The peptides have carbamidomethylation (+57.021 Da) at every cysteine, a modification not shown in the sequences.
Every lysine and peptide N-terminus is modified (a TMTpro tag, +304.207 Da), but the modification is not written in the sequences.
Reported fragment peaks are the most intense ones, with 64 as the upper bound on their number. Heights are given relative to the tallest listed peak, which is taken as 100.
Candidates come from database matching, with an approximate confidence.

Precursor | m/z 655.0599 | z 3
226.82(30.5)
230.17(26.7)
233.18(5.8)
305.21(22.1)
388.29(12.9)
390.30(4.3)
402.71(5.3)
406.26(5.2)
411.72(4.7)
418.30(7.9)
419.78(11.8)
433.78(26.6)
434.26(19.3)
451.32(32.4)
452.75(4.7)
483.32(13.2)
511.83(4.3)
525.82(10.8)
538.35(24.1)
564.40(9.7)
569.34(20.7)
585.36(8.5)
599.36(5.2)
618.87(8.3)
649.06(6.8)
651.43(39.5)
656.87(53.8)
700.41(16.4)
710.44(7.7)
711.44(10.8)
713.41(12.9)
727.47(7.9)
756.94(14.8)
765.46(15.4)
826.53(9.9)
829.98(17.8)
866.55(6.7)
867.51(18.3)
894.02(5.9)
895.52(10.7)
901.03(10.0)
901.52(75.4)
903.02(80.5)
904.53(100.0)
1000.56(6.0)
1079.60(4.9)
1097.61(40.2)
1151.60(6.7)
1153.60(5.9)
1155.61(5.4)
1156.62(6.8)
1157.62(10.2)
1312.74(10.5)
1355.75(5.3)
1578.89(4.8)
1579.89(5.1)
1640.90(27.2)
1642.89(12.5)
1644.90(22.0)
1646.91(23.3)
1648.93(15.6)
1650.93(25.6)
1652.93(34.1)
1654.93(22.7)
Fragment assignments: 451.32 = y1, 538.35 = y2, 651.43 = y3, 1000.56 = y6, 1097.61 = y7, 765.46 = y8++, 434.26 = b1, 866.55 = b2, 433.78 = b2++, 525.82 = b4++, 599.36 = b5++, 1312.74 = b6, 656.87 = b6++, 713.41 = b7++, 895.52 = y5-H2O, 1079.60 = y7-H2O, 406.26 = a1, 649.06 = precursor-H2O+++, 305.21 = cleaved tag
Leading candidate: EKPSFDLSK (99%)
PTMs: only the fixed ones; Chemical formula: C71[13C]21H150N14[15N]6O25; Calculated monoisotopic mass: 1962.1608 Da; Precursor mass error: -1.5 ppm; Backbone bonds with an ion: 8 of 8; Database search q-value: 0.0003; Species: Bdellovibrio bacteriovorus; Residues the ladder does not order: none

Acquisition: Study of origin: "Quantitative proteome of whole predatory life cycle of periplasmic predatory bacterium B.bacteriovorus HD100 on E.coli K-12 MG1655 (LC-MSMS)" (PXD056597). The specimen is from Bdellovibrio bacteriovorus HD100. Digestion: trypsin. The experiment used Orbitrap Fusion Lumos as its mass spectrometer.